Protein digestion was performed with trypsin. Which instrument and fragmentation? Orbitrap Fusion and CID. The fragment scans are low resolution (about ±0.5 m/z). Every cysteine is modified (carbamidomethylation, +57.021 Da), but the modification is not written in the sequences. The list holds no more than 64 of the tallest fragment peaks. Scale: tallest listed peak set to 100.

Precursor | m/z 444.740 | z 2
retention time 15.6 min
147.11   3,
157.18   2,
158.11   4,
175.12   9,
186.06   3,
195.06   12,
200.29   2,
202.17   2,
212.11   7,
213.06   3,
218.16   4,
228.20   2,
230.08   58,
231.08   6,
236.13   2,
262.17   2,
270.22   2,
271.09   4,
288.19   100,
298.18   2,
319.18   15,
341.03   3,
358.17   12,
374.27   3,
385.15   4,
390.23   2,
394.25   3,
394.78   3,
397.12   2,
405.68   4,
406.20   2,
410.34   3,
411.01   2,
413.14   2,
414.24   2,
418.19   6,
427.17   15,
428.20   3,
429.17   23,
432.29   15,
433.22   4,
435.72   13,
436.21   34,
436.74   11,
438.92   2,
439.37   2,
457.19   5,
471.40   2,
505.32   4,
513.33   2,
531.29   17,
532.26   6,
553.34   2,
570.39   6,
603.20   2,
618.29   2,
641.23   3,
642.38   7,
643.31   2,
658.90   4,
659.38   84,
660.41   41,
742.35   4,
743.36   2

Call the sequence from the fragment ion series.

A neutral mass of 887.465 Da follows from the precursor at m/z 444.740 with charge 2+.

The y ions, taken from the C-terminus, build up from water plus a proton (19.018):
y1 147.11: +128.09 = K/Q
y2 262.17: +115.06 = D
y3 319.18: +57.01 = G
y4 432.29: +113.11 = L/I
y5 531.29: +99.00 = V
y6 659.38: +128.09 = K/Q
Gap from the last y ion to MH+: 229.09 = maybe D + N, or K/Q + T; order not shown

With a proton (1.007) as the starting point, the b ladder from the N-terminus reads:
b2 230.08: +229.07 = maybe D + N, or K/Q + T; order not shown
b3 358.17: +128.09 = K/Q
b4 457.19: +99.02 = V
b5 570.39: +113.20 = L/I
b7 742.35: +171.96 = maybe A + T, or D + G; order not shown
Delta mass, final b ion to full peptide (MH+ minus water): 128.11 = K/Q

What the steps support is (229.07 Da)(K/Q)VLGD(K/Q); they leave the rest open. Read L as L or I.

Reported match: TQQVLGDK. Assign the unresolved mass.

229.07 Da is TQ, whose residues add up to 229.106.
Calculated mass 887.471 Da; observed 887.465 Da.

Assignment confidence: 99%
Peak identities: 147.11 y1; 212.11 b2-H2O; 230.08 b2; 262.17 y2; 319.18 y3; 358.17 b3; 394.25 y7++; 414.24 y4-H2O; 429.17 a4; 432.29 y4; 433.22 y4 M+1; 436.21 p-H2O++; 457.19 b4; 513.33 y5-H2O; 531.29 y5; 532.26 y5 M+1; 553.34 b5-NH3; 570.39 b5; 642.38 y6-NH3; 643.31 y6-NH3 M+1; 659.38 y6; 660.41 y6 M+1; 742.35 b7